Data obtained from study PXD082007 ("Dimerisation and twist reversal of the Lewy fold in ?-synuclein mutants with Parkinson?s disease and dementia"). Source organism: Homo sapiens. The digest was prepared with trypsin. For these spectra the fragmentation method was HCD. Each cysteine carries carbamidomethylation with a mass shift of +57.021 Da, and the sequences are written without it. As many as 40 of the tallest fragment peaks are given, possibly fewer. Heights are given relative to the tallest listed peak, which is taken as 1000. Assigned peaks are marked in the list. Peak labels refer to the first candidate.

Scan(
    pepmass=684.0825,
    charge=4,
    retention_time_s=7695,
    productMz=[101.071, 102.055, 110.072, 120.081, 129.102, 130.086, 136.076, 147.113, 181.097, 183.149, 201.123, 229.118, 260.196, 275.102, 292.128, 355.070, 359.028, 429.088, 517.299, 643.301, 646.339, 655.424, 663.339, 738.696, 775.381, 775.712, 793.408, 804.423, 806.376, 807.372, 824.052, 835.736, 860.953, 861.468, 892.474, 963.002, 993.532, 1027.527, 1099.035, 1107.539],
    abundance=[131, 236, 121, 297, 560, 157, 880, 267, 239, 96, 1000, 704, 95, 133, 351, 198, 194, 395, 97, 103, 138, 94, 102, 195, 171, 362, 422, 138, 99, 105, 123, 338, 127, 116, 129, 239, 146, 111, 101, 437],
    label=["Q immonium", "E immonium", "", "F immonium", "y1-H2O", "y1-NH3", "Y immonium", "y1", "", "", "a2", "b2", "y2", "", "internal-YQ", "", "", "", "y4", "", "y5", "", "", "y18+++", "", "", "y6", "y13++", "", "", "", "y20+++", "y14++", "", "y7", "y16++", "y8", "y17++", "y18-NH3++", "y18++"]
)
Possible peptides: {"VEYQCEGFLEKNKDTVFEEQIK": "99%"}
Mods: only the fixed ones
Chemical formula: C121H185N29O41S
Calculated mass: 2732.3003 Da
Mass error: +0.2 ppm
Explained intensity: 73%
Source protein: Unconventional myosin-Va (MYO5A, Q9Y4I1)
Order not shown by the fragments: V1-E2, Y3-Q4, G7-F8, E10-D14, E19-Q20